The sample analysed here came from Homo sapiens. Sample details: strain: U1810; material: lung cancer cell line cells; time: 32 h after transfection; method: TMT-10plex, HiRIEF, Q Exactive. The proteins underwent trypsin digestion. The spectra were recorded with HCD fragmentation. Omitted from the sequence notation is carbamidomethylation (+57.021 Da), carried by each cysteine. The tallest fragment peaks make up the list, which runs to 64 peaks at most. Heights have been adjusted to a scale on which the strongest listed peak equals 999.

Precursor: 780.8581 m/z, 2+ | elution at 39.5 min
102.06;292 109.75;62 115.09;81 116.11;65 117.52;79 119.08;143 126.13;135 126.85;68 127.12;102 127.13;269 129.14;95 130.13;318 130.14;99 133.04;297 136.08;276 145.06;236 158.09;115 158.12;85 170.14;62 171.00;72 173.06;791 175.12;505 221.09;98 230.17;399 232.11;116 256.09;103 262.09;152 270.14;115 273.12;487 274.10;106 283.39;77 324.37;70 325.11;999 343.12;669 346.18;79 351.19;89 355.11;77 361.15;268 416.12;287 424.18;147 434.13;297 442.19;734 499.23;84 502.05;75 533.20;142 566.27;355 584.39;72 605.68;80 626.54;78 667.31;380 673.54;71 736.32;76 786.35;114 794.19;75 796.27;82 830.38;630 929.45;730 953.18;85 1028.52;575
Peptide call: [Carbamyl]-ETCVVVYTGYGNR
Confidence: confident, 99%
Next best: none close
Calculated mass: 1559.7038 Da | Error: -1.4 ppm | Explained intensity: 50% | Species: Homo sapiens | Neutral mass: 1559.702 Da | Residues the ladder does not order: G9-Y10, G11-N12
Annotation: 102.06 [immonium E]; 133.04 [immonium C(cam)]; 136.08 [immonium Y]; 145.06 [a1]; 158.09 [y1-NH3]; 173.06 [b1]; 175.12 [y1]; 221.09 [int(GY)]; 256.09 [b2-H2O]; 262.09 [int(TC)]; 274.10 [b2]; 346.18 [y3]; 361.15 [int(TCV)]; 416.12 [b3-H2O]; 434.13 [b3]; 533.20 [b4]; 566.27 [y5]; 667.31 [y6]; 830.38 [y7]; 929.45 [y8]; 1028.52 [y9]